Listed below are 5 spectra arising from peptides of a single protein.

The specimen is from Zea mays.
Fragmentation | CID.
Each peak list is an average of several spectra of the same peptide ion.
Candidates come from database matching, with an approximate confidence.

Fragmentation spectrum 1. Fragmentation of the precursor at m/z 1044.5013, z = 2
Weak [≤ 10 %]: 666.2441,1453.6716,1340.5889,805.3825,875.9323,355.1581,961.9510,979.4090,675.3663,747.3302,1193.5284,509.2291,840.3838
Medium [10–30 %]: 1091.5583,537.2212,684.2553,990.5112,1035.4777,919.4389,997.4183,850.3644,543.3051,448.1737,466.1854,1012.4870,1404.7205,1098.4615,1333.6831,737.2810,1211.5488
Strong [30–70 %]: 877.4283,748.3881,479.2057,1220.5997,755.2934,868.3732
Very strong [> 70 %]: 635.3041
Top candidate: SYSQAM[Oxidation]ALETLEIRPDTF
Posterior probability: 99%
Other possibilities: n/a
Identified fragments: 635.30 y5 | 877.43 y7 | 748.39 y6 | 479.21 y4 | 1220.60 y10 | 755.29 b7 | 868.37 b8 | 1091.56 y9 | 537.22 b5 | 684.26 b6 | 990.51 y8 | 1035.48 precursor-H2O^2 | 919.44 y16^2 | 997.42 b9 | 850.36 b8-H2O | 448.17 b4-H2O | 466.19 b4 | 1012.49 precursor-CH4SO^2 | 1404.72 y12 | 1098.46 b10 | 1333.68 y11 | 737.28 b7-H2O | 1211.55 b11 | 666.24 b6-H2O | 1453.67 b13 | 1340.59 b12 | 805.38 b14^2 | 875.93 y15^2 | 961.95 b17^2 | 979.41 b9-H2O | 1193.53 b11-H2O | 509.23 a5 | 840.38 a8

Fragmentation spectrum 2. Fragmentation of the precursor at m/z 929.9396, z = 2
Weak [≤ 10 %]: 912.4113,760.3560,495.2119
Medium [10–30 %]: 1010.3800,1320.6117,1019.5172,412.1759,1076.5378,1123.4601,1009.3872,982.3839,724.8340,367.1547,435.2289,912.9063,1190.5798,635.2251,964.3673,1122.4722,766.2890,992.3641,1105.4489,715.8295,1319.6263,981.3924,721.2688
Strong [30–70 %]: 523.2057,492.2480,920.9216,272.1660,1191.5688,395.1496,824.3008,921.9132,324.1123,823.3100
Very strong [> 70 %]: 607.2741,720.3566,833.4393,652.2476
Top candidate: QPDAQENGWLLDGYPR
Posterior probability: 99%
Other possibilities: n/a
Identified fragments: 607.27 y5 | 720.36 y6 | 833.44 y7 | 652.25 b6-NH3 | 523.21 b5-NH3 | 492.25 y4 | 920.92 precursor-H2O^2 | 272.17 y2 | 395.15 b4-NH3 | 324.11 b3-NH3 | 823.31 b8-NH3 | 1019.52 y8 | 412.18 b4 | 1076.54 y9 | 1009.39 b9-NH3 | 435.23 y3 | 1190.58 y10 | 1122.47 b10-NH3 | 766.29 b7-NH3 | 715.83 y12-NH3^2 | 1319.63 y11

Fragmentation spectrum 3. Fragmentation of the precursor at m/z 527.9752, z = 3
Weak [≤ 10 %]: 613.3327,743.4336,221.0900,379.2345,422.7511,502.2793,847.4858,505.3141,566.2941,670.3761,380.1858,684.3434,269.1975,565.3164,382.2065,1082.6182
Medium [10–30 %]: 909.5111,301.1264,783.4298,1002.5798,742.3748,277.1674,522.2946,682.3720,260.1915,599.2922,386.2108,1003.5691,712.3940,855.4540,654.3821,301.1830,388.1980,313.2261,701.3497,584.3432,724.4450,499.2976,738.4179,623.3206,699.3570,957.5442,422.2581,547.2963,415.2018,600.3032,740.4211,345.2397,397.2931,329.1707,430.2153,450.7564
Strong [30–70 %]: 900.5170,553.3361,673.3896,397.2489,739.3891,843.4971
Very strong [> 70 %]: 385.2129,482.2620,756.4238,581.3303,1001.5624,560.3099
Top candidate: RLDPVTGK[Acetyl]IYHLK
Posterior probability: 99%
Other possibilities: n/a
Identified fragments: 385.21 b3 | 482.26 b4 | 581.33 b5 | 1001.56 y8 | 560.31 y4 | 900.52 y7 | 553.34 a5 | 673.39 y5 | 397.25 y3 | 739.39 b7 | 843.50 y6 | 909.51 b8 | 301.13 YH internal | 1002.58 y8 isotope | 522.29 precursor-NH3^3 | 682.37 b6 | 260.19 y2 | 386.21 b3 isotope | 1003.57 y8 2nd isotope | 654.38 a6 | 422.26 y6^2 | 329.17 TGK[Acetyl] internal | 450.76 y7^2 | 379.23 y3-H2O | 1082.62 y9-H2O

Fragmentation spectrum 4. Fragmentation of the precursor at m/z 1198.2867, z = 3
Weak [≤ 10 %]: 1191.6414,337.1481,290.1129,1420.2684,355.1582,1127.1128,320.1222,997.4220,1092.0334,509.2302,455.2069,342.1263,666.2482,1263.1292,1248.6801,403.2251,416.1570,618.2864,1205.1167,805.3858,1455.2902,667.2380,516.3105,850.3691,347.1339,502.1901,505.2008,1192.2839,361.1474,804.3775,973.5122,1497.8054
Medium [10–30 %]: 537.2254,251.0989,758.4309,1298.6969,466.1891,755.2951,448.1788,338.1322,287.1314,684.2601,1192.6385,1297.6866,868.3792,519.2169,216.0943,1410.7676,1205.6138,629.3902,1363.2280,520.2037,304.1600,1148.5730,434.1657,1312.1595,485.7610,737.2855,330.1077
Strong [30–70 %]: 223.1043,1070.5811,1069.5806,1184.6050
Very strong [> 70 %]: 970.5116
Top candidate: SYSQAM[Oxidation]ALETLEIRPDTFILLDVPDELLVER
Posterior probability: 99%
Other possibilities: n/a
Identified fragments: 970.51 y8 | 223.10 a2 | 1070.58 y18^2 | 1069.58 y9 | 1184.61 y10 | 537.23 b5 | 251.10 b2 | 758.43 y6 | 1298.70 y22^2 | 466.19 b4 | 755.30 b7 | 448.18 b4-H2O | 338.13 b3 | 287.13 y2-NH3 | 684.26 b6 | 1297.69 y11 | 868.38 b8 | 519.22 b5-H2O | 216.09 SQ internal | 1410.77 y12 | 1205.61 b21^2 isotope | 629.39 y5 | 1363.23 y23^2 | 520.20 b5-NH3 | 304.16 y2 | 1148.57 b20^2 | 434.17 SQAM[Oxidation] internal | 1312.16 b23^2 | 485.76 y8^2 | 737.29 b7-H2O | 1191.64 y20^2 | 290.11 AM[Oxidation]A internal | 1127.11 y19^2 | 320.12 b3-H2O | 997.42 b9 | 1092.03 b19^2 | 509.23 a5 | 455.21 PDEL internal | 342.13 PDE internal | 666.25 b6-H2O | 403.23 y3 | 1205.12 b21^2 | 805.39 b14^2 | 1455.29 y25^2 | 667.24 b6-NH3 | 516.31 y4 | 850.37 b8-H2O | 347.13 QAM[Oxidation] internal | 1192.28 precursor-H2O^3 | 804.38 b8-CH4SO

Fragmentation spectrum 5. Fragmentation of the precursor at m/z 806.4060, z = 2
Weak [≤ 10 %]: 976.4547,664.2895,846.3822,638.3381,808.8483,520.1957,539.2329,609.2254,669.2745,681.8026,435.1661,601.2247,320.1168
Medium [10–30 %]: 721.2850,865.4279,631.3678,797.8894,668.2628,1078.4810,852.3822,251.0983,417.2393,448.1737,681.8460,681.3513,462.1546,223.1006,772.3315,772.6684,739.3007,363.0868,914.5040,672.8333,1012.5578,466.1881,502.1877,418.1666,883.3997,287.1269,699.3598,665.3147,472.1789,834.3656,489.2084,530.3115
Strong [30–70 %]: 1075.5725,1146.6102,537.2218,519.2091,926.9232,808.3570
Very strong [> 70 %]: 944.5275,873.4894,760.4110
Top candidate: SYSQAMALETLEIR
Posterior probability: 99%
Other possibilities: n/a
Identified fragments: 944.53 y8 | 873.49 y7 | 760.41 y6 | 1075.57 y9 | 1146.61 y10 | 537.22 b5 | 519.21 b5-H2O | 721.29 b7-H2O | 631.37 y5 | 797.89 precursor-NH3^2 | 668.26 b6 | 852.38 b8 | 251.10 b2 | 417.24 y3 | 448.17 b4-H2O | 681.85 y12^2 isotope | 681.35 y12^2 | 223.10 a2 | 739.30 b7 | 672.83 y12-NH3^2 | 466.19 b4 | 418.17 SQAM internal | 287.13 SQA internal | 834.37 b8-H2O | 520.20 b5-NH3 | 669.27 b6 isotope | 320.12 b3-H2O

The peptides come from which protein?
Adenylate kinase, chloroplastic (ADK1, P43188).

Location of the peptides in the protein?
QPDAQENGWLLDGYPR (79-94), SYSQAMALETLEIR (95-108), SYSQAMALETLEIRPDTF (95-112), SYSQAMALETLEIRPDTFILLDVPDELLVER (95-125), RLDPVTGKIYHLK (130-142).

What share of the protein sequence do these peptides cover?
They account for 60 of the protein's 222 residues (27%).